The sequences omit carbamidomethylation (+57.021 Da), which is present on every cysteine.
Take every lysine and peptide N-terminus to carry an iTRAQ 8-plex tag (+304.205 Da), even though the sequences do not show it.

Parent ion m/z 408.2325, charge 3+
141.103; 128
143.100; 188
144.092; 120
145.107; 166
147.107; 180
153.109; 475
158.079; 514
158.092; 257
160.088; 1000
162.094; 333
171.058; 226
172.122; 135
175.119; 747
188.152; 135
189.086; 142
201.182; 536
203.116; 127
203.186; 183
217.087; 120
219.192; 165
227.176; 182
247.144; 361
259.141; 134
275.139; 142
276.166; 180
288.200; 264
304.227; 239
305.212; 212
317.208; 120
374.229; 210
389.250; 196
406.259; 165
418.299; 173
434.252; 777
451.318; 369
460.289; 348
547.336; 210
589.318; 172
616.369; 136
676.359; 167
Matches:
#1 ELSEALTR (secure, 99%)
Modified residues: only the fixed ones
Formula: C45[13C]7H91N14[15N]O18
Error: -9.4 ppm
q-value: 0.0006
Organism: Mus musculus
Fragment annotation: 175.119 [y1], 276.166 [y2], 389.250 [y3], 460.289 [y4], 676.359 [y6], 434.252 [b1], 547.336 [b2], 158.092 [y1-NH3], 259.141 [y2-NH3], 616.369 [b3-H2O], 406.259 [a1], 305.212 [intact tag]

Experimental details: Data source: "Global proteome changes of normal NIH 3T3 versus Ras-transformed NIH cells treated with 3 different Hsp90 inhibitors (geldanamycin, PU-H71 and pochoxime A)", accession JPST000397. The sample was obtained from Mus musculus. Experimental condition: material: cultured fibroblast cells; time: 24 h treatment; medium: DMEM with 10% fetal bovine serum; mixed in run: normal NIH-3T3 and Ras-transformed NIH-3T3 cells treated with vehicle (DMSO), geldanamycin, PU-H71 or pochoxime A. Proteolysis: trypsin. The mass spectrometer was TripleTOF 5600.